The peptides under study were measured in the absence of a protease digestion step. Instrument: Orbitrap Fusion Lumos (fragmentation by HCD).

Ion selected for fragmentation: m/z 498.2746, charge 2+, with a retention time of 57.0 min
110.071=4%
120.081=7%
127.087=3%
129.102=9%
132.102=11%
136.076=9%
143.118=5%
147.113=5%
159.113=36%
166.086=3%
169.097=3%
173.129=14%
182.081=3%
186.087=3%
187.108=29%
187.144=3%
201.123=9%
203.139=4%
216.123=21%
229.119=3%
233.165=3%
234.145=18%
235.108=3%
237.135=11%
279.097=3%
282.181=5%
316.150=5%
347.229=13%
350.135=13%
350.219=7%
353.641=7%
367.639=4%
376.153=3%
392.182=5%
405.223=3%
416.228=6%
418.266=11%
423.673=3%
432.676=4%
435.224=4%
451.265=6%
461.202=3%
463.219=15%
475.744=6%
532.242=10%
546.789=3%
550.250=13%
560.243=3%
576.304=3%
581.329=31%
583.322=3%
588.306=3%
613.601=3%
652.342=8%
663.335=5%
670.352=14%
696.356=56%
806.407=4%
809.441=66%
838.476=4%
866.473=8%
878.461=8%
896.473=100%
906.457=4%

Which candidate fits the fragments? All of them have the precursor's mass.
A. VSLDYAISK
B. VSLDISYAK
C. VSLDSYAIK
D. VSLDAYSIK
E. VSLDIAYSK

Option A: VSLDYAISK.

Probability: 99%
Assignments: 147.113 is y1; 234.145 is y2; 347.229 is y3; 418.266 is y4; 581.329 is y5; 696.356 is y6; 809.441 is y7; 405.223 is y7++; 896.473 is y8; 187.108 is b2; 129.102 is y1-H2O; 201.123 is y4-NH3++; 878.461 is y8-H2O; 169.097 is b2-H2O; 282.181 is b3-H2O; 159.113 is a2; 229.119 is int. LD; 235.108 is int. YA; 279.097 is int. DY; 316.150 is int. SLD; 350.135 is int. DYA; 392.182 is int. LDY; 435.224 is int. YAIS; 463.219 is int. LDYA; 136.076 is Imm-Y